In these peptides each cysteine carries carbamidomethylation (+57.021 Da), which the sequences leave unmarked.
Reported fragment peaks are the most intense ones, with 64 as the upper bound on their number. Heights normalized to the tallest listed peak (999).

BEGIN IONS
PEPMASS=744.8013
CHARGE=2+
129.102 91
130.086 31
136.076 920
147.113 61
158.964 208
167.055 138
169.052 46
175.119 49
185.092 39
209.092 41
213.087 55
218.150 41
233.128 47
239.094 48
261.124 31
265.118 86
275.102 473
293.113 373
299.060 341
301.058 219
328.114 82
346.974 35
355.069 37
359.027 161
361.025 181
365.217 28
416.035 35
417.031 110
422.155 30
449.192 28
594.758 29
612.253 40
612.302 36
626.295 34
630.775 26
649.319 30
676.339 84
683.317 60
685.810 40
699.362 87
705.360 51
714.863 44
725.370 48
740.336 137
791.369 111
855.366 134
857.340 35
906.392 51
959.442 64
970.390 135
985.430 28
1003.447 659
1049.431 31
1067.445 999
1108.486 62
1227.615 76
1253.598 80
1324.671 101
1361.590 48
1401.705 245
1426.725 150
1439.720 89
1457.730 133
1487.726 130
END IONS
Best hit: [Acetyl]-SYEPDDGGGGM[Oxidation]FAK (prob. 99%)
Mods: acetylation on the N-terminus and oxidation on M11; Chemical formula: C63H89N15O25S; Calculated mass: 1487.5875 Da; Mass error: +0.4 ppm; Protein match: Uncharacterized protein (NVIE_005870, A0A060HDJ7); Precursor neutral mass: 1487.588 Da
Marked peaks:
y11: 1067.45
Y immonium: 136.08
y11-CH4SO: 1003.45
b2-H2O: 275.10
b2: 293.11
y8: 740.34
y10: 970.39
y9: 855.37
y9-CH4SO: 791.37
y1-H2O: 129.10
a2: 265.12
y8-CH4SO: 676.34
PDD internal: 328.11
y1: 147.11
y7: 683.32
PD internal: 213.09
y10-CH4SO: 906.39
y2: 218.15
PD-CO internal: 185.09
y6: 626.30
y11-H2O: 1049.43
y1-NH3: 130.09
b3: 422.16
y3: 365.22

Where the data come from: The material is from Nitrososphaera viennensis EN76. Membrane fractions were isolated by ultracentrifugation, solubilised with DDM and separated by 3-12% BN-PAGE or 15% SDS-Tricine-PAGE. Gel bands were reduced, alkylated and digested with trypsin, chymotrypsin or GluC, then desalted on C18 StageTips. Analysis by nanoLC-MS/MS on a Q Exactive HF-X with HCD. Recorded for this sample: strain: EN76; material: membrane fraction; medium: freshwater medium with ammonium chloride and pyruvate; setting: continuous bioreactor culture; extract: n-dodecyl-beta-D-maltoside solubilised membrane proteins, gel bands. Enzyme: trypsin. These are deconvoluted peaks, so an ion of higher charge, the precursor included, can appear at its 1+ m/z.